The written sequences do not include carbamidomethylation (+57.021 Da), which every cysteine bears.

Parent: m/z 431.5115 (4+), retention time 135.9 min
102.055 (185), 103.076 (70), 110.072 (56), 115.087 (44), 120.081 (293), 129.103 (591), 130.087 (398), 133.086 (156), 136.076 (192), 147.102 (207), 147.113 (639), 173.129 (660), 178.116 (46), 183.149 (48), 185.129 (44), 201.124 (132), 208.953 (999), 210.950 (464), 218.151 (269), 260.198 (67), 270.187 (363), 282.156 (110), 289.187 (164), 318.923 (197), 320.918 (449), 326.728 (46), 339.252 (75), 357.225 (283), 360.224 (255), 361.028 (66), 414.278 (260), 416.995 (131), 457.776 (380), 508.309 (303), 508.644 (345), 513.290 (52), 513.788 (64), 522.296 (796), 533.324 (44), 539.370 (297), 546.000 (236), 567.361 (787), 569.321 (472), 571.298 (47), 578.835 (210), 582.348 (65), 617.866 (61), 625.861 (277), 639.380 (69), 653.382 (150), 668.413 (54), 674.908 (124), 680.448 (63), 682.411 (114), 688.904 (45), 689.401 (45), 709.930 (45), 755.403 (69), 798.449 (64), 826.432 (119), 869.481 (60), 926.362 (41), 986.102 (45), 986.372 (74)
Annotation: 102.055 imm. E; 129.103 y1-H2O; 130.087 y1-NH3; 147.113 y1; 173.129 a2; 185.129 internal LA; 201.124 b2; 218.151 y2; 289.187 y3; 357.225 b3; 360.224 y4; 457.776 y9++; 508.309 y14+++; 508.644 y14+++ isotope; 513.290 y10-H2O++; 513.788 y10-NH3++; 522.296 y10++; 539.370 a5; 546.000 y15+++; 567.361 b5; 569.321 b10++; 578.835 y11++; 625.861 b11++; 674.908 y13-H2O++; 680.448 b6; 682.411 b12++
Shortlist:
1. SIRPLLEGRDLLAAAK - 0.99
PTMs: none
Formula: C76H135N23O22
Precursor error: +1.0 ppm
Intensity explained: 60%
Bond coverage: 12 of 15
Observed mass: 1722.017 Da
Order not fixed by the main ion series: P4-L5, G8-D10

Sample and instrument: Source species: Homo sapiens. Sample conditions: method: Q Exactive, LC-MS/MS. Digested with trypsin. Peptide fragmentation: HCD.